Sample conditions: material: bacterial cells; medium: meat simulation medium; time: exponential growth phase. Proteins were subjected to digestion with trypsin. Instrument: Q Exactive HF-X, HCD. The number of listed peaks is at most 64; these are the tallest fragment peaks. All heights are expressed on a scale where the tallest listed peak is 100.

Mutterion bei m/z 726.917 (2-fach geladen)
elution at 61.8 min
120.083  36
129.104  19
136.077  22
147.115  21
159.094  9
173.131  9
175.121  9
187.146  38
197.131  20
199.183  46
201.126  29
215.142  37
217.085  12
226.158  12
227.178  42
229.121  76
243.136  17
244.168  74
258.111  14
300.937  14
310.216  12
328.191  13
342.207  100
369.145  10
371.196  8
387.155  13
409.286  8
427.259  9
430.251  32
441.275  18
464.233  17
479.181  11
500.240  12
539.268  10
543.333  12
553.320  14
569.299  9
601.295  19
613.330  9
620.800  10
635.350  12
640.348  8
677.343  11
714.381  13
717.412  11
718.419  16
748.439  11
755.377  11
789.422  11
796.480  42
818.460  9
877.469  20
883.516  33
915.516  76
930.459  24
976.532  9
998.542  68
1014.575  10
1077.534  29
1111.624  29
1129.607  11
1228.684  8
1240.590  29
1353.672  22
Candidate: LDLLDSPGVLWPK
Match probability: 99%
Not ruled out: nothing close
Formula: C69H109N15O19
Calculated mass: 1451.8024 Da
Matched intensity: 40%
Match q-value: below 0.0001
Precursor neutral mass: 1451.819 Da
Residues whose order the peaks leave open: L1-D2, P7-V9
Peak labels:
120.083  36 ?
129.104  19 y1-H2O
136.077  22 ?
147.115  21 y1
159.094  9 imm W
173.131  9 ?
175.121  9 ?
187.146  38 ?
197.131  20 ?
199.183  46 ?
201.126  29 a2
215.142  37 ?
217.085  12 ?
226.158  12 y2-H2O
227.178  42 ?
229.121  76 b2
243.136  17 ?
244.168  74 y2
258.111  14 ?
300.937  14 ?
310.216  12 ?
328.191  13 ?
342.207  100 b3
369.145  10 ?
371.196  8 ?
387.155  13 ?
409.286  8 ?
427.259  9 ?
430.251  32 y3
441.275  18 ?
464.233  17 ?
479.181  11 ?
500.240  12 ?
539.268  10 ?
543.333  12 y4
553.320  14 internal-PGVLW
569.299  9 ?
601.295  19 ?
613.330  9 ?
620.800  10 ?
635.350  12 ?
640.348  8 ?
677.343  11 ?
714.381  13 ?
717.412  11 ?
718.419  16 ?
748.439  11 ?
755.377  11 ?
789.422  11 ?
796.480  42 y7
818.460  9 ?
877.469  20 ?
883.516  33 y8
915.516  76 ?
930.459  24 ?
976.532  9 ?
998.542  68 y9
1014.575  10 ?
1077.534  29 ?
1111.624  29 y10
1129.607  11 ?
1228.684  8 ?
1240.590  29 ?
1353.672  22 ?
Probably mixed in: LTIEEQILYFSELHGMTR, charge 3, m/z 727.39; its peaks: 175.12 = y1, 215.14 = b2, 464.23 = y4, 601.30 = y5, 714.38 = y6, 930.46 = y8, 1077.53 = y9, 1240.59 = y10, 1353.67 = y11